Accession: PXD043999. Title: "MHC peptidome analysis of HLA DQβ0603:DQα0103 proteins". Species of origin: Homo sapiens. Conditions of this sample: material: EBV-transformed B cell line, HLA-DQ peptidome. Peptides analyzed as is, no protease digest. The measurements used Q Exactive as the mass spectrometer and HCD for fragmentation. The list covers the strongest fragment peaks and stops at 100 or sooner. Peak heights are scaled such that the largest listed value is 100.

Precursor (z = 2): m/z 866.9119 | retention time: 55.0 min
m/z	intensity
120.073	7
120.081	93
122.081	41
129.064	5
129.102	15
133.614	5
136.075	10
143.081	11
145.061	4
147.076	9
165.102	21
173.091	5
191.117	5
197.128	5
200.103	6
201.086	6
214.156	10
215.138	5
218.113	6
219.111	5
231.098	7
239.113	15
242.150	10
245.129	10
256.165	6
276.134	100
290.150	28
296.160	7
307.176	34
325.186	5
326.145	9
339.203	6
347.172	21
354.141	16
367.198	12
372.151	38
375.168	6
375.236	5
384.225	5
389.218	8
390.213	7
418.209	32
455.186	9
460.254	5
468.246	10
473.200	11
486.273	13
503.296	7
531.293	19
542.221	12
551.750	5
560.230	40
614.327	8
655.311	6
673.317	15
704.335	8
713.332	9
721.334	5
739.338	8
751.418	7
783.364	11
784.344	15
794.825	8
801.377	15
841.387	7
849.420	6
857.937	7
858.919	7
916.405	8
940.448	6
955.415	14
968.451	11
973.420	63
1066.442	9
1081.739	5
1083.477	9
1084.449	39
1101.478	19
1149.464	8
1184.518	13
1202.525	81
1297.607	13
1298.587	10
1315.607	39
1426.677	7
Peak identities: {"372.15": "y3 +HTD", "473.20": "y4 +T", "560.23": "y5 +S", "673.32": "y6 +L", "801.38": "y7 +Q", "916.41": "y8 +D", "973.42": "y9 +G", "1101.48": "y10 +Q", "1202.53": "y11 +T", "1315.61": "y12 +L", "143.08": "b2 +AA", "290.15": "b3 +F", "418.21": "b4 +Q", "531.29": "b5 +L", "354.14": "y3-H2O", "455.19": "y4-H2O", "542.22": "y5-H2O", "655.31": "y6-H2O", "783.36": "y7-H2O", "784.34": "y7-NH3", "955.42": "y9-H2O", "1083.48": "y10-H2O", "1084.45": "y10-NH3", "1184.52": "y11-H2O", "1297.61": "y12-H2O", "1298.59": "y12-NH3", "713.33": "y13-H2O++", "614.33": "b6-H2O", "390.21": "a4", "503.30": "a5", "191.12": "internal-AF-CO", "197.13": "internal-LT-H2O", "214.16": "internal-QL-CO", "215.14": "internal-LT", "219.11": "internal-AF", "239.11": "internal-TH", "242.15": "internal-QL", "276.13": "internal-FQ", "326.15": "internal-STH", "347.17": "internal-AFQ", "389.22": "internal-FQL", "460.25": "internal-AFQL", "120.08": "imm. F"}
Peptide: AAFQLTQGDQLSTHTD [very high, 99%]
Mods: none
Formula: C73H113N21O28
Precursor mass error: +1.6 ppm
From protein: Lymphotoxin-alpha (LTA, P01374)
Species: Homo sapiens
Residues whose order the peaks leave open: H14-D16